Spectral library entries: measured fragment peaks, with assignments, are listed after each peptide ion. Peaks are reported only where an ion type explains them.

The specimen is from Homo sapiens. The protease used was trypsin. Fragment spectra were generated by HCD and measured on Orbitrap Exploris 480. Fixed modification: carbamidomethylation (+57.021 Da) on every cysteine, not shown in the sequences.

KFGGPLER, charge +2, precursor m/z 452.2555
120.081   8 F immonium
155.081   2 internal GP
175.119   32 y(1)
212.103   4 internal GGP
248.175   3 a(2)
258.161   6 b(2)-H2O
276.171   4 b(2)
304.163   3 y(2)
340.187   2 internal PLE
443.744   7 precursor-NH3^2
514.300   4 y(4)
611.316   4 y(6)-NH3
628.343   93 y(6)
758.390   4 y(7)-NH3
775.412   100 y(7)
ID confidence: secure

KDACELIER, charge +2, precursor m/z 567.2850
175.120   41 y(1)
226.120   17 b(2)-H2O
227.104   11 b(2)-NH3
244.131   17 b(2)
417.249   13 y(3)
530.330   19 y(4)
558.770   14 precursor-NH3^2
659.380   22 y(5)
819.407   28 y(6)
890.437   78 y(7)
1005.469   100 y(8)
ID confidence: secure